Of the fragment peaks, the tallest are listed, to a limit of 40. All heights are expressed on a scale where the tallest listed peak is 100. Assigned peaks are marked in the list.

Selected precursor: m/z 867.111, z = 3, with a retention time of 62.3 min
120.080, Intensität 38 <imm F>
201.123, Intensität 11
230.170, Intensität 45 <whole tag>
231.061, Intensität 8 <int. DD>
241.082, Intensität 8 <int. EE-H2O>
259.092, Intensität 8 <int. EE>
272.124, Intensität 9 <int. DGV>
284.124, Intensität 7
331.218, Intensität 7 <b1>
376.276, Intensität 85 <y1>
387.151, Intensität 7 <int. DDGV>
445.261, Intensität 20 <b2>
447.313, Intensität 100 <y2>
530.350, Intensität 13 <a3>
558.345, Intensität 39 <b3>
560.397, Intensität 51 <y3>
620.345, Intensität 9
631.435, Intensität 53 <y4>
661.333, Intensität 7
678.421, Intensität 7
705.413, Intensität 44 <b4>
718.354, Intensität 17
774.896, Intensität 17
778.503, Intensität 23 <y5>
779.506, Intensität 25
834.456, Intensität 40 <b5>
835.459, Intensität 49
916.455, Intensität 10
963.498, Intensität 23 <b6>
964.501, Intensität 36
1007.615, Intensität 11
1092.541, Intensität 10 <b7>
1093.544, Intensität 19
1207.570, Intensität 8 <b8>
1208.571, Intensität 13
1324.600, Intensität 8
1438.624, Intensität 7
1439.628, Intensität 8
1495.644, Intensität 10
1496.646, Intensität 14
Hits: {"(+229.16)-TNLFEEEDDDGVDLFAIAK(+229.16)": "99%"}
Mods: a TMT 6/10/11-plex tag on the N-terminus and a TMT 6/10/11-plex tag on K19 | Chemical formula: C110[13C]8H181N23[15N]2O40 | Calculated mass: 2598.3107 Da | Share of listed intensity explained: 69% | Cleavages seen: 13 of 18 | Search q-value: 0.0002 | Observed mass: 2598.311 Da | Order taken from the database: D9-L14

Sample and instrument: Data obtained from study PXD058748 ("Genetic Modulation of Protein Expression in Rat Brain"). organism=Rattus norvegicus. Experimental condition: material: whole brain. Proteolysis: trypsin. The peptide ions were fragmented by HCD; the mass spectrometer was Orbitrap Fusion.